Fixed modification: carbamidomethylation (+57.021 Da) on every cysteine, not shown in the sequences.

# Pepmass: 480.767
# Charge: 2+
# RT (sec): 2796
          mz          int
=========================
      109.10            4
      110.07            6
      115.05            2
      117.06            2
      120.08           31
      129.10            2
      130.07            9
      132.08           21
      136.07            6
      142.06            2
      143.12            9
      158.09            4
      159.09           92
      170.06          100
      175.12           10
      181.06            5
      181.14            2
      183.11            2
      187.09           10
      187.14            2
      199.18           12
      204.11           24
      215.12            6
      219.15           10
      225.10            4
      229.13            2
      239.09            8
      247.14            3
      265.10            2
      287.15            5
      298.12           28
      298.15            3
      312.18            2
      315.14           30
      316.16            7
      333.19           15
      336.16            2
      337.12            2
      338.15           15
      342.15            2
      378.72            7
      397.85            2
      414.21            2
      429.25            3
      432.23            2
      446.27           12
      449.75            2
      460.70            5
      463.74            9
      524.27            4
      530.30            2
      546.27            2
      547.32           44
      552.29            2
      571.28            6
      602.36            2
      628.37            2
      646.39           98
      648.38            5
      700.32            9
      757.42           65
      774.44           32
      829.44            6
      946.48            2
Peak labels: 175.12 y1, 333.19 y3, 446.27 y4, 547.32 y5, 646.39 y6, 774.44 y7, 315.14 b2, 414.21 b3, 158.09 y1-NH3, 316.16 y3-NH3, 429.25 y4-NH3, 530.30 y5-NH3, 628.37 y6-H2O, 757.42 y7-NH3, 378.72 y7-H2O^2+, 298.12 b2-NH3, 287.15 a2, 159.09 Imm-W
Likeliest peptide: WQVTIGTR, probability 0.99
Theoretical neutral mass: 959.5189 Da
Share of listed intensity explained: 55%
Cleavages seen: 6 of 7
Species: Homo sapiens
Measured neutral mass: 959.519 Da
Order not shown by the fragments: G6-T7

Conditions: Source species: Homo sapiens. Sample conditions: extract: diGly (K-epsilon-GG) ubiquitin remnant enrichment; method: triplex SILAC (light/medium/heavy), basic reversed-phase fractionation, Q Exactive; silac mix: light lenalidomide 1 uM, medium lenalidomide 0.1 uM, heavy DMSO; fraction: 5. MS/MS fragmentation: HCD.